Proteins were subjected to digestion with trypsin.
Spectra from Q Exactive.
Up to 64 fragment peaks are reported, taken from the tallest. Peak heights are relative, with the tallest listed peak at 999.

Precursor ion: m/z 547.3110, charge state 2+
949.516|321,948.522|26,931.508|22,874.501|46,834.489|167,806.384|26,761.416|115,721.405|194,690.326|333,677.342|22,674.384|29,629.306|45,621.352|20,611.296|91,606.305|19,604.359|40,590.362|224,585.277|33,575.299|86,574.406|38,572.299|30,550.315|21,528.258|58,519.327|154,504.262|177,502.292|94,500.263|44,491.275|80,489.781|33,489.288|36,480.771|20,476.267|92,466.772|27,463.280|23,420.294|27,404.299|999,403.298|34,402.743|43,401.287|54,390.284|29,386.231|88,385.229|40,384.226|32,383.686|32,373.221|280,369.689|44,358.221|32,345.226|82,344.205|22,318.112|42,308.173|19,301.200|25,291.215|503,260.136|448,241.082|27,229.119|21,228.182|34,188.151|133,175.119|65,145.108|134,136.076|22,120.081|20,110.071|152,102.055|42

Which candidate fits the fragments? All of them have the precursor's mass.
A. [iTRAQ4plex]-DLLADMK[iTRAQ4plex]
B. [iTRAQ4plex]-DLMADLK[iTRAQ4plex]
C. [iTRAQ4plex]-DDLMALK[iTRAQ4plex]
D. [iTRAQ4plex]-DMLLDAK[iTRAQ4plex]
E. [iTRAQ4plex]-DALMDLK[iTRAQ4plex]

Candidate B. b and y ions with a match: 5 for A, 11 for B, 5 for C, 5 for D and 7 for E.

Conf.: secure
Assigned peaks:
145.108 intact tag
229.119 DL internal
260.136 b1
291.215 y1
318.112 MAD internal
345.226 a2
373.221 b2
404.299 y2
476.267 a3
504.262 b3
519.327 y3
575.299 b4
590.362 y4
690.326 b5
721.405 y5
834.489 y6